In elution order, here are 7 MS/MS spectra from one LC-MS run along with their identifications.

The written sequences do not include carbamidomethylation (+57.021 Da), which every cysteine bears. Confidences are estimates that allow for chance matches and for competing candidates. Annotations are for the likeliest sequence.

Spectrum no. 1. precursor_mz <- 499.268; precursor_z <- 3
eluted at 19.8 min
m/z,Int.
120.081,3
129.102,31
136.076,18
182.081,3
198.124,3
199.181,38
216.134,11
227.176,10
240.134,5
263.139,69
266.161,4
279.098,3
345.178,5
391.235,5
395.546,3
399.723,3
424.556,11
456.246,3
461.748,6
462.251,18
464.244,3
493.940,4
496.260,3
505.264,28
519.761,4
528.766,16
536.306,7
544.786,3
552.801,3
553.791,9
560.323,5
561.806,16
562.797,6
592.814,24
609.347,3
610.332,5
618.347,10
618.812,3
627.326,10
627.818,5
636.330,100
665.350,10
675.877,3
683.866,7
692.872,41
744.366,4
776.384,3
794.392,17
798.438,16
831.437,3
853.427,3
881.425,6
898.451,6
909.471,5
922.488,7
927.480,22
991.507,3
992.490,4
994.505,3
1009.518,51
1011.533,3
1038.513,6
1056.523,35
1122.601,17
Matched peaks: Imm-Y (136.076); y1 (182.081); b2 (279.098); b6^2+ (345.178); b9-NH3^2+ (464.244); y11^2+ (609.347); y5 (665.350); b8 (831.437); b9-NH3 (927.480)
Possible peptides: {"YDKKGPAAIQKNY": "90%"}
Chemical formula: C68H106N18O20
Species: Homo sapiens

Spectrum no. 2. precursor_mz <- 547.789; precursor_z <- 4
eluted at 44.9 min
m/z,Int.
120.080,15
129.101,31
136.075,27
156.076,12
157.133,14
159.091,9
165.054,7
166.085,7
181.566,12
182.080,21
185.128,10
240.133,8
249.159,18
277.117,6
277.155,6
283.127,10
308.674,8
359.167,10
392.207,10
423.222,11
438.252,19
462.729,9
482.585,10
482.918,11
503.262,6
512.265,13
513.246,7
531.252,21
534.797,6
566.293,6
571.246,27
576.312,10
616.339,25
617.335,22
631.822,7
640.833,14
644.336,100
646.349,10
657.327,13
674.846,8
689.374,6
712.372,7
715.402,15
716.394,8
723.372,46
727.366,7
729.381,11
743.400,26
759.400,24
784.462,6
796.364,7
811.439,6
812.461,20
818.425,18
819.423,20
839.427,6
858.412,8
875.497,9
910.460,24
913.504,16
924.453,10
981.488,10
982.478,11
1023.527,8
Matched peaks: Imm-F (120.080); y1 (166.085); y2-H2O (277.117); DSR internal (359.167); y3 (423.222); y7^2+ (438.252); y12^3+ (482.585); y12^3+ isotope (482.918); b5-H2O (513.246); b5 (531.252); PDSRD internal (571.246); a6 (616.339); y10^2+ (617.335); b6 (644.336); b12^2+ (657.327); y11^2+ (674.846); y12^2+ (723.372); b7 (743.400); y7 (875.497)
Possible peptides: {"DARTSLVPDSRDPQKVKEF": "90%"}
Chemical formula: C94H154N28O32
Species: Homo sapiens

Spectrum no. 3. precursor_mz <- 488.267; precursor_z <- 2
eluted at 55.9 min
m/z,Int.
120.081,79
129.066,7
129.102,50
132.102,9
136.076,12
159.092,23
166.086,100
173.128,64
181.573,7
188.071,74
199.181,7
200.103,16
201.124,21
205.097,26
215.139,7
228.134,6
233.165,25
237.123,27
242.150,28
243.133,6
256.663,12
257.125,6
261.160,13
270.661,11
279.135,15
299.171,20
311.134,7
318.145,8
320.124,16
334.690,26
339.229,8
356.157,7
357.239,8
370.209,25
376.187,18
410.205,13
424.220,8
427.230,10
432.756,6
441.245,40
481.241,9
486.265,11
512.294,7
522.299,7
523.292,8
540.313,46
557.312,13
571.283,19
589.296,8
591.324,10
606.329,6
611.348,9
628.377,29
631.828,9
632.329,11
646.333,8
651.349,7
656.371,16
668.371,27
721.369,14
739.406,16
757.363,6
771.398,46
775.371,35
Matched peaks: Imm-F (120.081); y1 (166.086); y2 (237.123); b2 (242.150); QAV internal (299.171); b3 (370.209); b4-NH3 (424.220); QQAV internal (427.230); b4 (441.245); b5-H2O (522.299); b5-NH3 (523.292); b5 (540.313); y6-NH3 (589.296); y6 (606.329); b6-NH3 (651.349); b6 (668.371); b7 (739.406)
Possible peptides: {"LQQAVQAAF": "99%"}
Chemical formula: C44H70N12O13
Species: Homo sapiens

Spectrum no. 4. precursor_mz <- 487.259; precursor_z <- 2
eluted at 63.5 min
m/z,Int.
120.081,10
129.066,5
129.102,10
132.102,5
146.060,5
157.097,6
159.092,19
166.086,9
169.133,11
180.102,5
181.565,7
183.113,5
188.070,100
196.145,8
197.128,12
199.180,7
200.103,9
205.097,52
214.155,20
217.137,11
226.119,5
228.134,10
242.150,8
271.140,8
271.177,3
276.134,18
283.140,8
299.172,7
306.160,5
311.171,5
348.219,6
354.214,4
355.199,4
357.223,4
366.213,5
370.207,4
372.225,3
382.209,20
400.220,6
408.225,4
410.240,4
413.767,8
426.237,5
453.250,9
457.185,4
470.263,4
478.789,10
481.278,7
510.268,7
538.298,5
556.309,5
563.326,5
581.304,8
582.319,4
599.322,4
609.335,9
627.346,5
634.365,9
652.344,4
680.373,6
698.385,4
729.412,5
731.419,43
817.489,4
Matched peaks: a2 (129.102); b2 (157.097); Imm-W (159.092); GAA internal (200.103); y1 (205.097); b3 (228.134); GAAA internal (271.140); a4 (271.177); y2 (276.134); b4 (299.172); a5 (372.225); b5-H2O (382.209); b5 (400.220); b6-H2O (481.278); b7-H2O (538.298); b7 (556.309); b8-H2O (609.335); b8 (627.346); b9-H2O (680.373); b9 (698.385)
Possible peptides: {"VGAATVGAAAW": "99%"}
Chemical formula: C44H68N12O13

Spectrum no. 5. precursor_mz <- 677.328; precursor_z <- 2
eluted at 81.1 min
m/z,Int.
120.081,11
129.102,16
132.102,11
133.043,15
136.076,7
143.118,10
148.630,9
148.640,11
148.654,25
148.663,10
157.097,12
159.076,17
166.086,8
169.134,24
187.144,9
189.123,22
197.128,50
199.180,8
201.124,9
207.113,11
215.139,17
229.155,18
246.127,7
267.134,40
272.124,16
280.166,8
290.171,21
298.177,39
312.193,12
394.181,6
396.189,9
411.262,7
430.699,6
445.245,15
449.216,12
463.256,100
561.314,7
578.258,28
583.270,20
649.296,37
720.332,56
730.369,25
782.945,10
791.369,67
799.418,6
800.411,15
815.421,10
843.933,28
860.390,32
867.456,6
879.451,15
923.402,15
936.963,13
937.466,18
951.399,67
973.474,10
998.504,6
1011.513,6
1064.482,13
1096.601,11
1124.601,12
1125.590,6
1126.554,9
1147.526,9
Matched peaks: y1 (132.102); Imm-C(cam) (133.043); y2 (189.123); a2 (197.128); b2-H2O (207.113); EAA internal (272.124); y3 (290.171); b8^2+ (396.189); b4 (449.216); b5 (578.258); b11^2+ (583.270); b6 (649.296); b7 (720.332); b8 (791.369); a9 (923.402); b9 (951.399); b10 (1064.482); b11-H2O (1147.526)
Possible peptides: {"(-17.03)-QISHEAAACITGL": "99%"}
Chemical formula: C57H92N16O20S
Species: Homo sapiens

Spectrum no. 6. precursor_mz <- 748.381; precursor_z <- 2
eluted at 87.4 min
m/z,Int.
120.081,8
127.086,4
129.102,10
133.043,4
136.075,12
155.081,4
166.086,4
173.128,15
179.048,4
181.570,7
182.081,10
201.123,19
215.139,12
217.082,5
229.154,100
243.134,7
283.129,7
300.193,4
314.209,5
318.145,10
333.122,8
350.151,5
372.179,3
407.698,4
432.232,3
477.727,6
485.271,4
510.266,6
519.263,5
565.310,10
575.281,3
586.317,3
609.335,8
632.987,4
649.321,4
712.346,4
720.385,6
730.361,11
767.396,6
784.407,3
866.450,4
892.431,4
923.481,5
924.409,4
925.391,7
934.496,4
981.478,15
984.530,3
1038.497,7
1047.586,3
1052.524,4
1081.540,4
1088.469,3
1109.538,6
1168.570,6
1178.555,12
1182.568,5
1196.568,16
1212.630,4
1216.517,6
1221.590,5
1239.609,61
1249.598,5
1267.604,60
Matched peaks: Imm-F (120.081); PG-CO internal (127.086); PG internal (155.081); y2 (229.154); y3 (300.193); b5 (565.310); b8 (866.450); b9 (981.478); b10 (1038.497); a11 (1081.540); b11 (1109.538); a12 (1168.570); b12-H2O (1178.555); b12 (1196.568); a13 (1239.609); b13-H2O (1249.598); b13 (1267.604)
Possible peptides: {"(-17.03)-QLPSRPGFDGASAPL": "99%"}
Chemical formula: C67H102N18O21
Species: Homo sapiens
Looks chimeric with: SLLEEGVKQLDTY, charge 2, m/z 747.89; its peaks: y1 (182.081); b2 (201.123); y2 (283.129); b3 (314.209); y6 (767.396); y8 (923.481); b9 (984.530); y9 (1052.524)

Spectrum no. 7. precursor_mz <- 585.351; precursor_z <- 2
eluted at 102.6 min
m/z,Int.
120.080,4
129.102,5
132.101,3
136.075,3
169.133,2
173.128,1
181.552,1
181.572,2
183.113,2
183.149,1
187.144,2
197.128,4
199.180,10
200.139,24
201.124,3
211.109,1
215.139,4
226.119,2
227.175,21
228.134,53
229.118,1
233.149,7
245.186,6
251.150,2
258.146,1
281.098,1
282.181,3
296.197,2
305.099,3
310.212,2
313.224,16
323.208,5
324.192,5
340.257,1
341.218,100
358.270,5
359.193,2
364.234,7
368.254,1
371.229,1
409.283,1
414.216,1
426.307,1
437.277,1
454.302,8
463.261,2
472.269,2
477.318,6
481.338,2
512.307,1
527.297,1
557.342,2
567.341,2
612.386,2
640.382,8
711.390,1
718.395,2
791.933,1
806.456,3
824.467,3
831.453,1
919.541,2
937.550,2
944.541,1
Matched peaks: y1 (132.101); Imm-Y (136.075); a2 (199.180); y2-H2O (215.139); b2 (227.175); y2 (233.149); b3 (364.234); HLY internal (414.216); y8-H2O^2+ (463.261); y8^2+ (472.269); b4 (477.318); y5-H2O (512.307); IHLY internal (527.297); a5 (612.386); b5 (640.382); b7 (824.467); b8-H2O (919.541); b8 (937.550)
Possible peptides: {"IIHLYPSLTL": "99%"}
Chemical formula: C57H92N12O14
Species: Homo sapiens

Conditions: Sample species: Homo sapiens. Digestion enzyme: chymotrypsin. Mass spectrometer Orbitrap Eclipse, fragmentation HCD.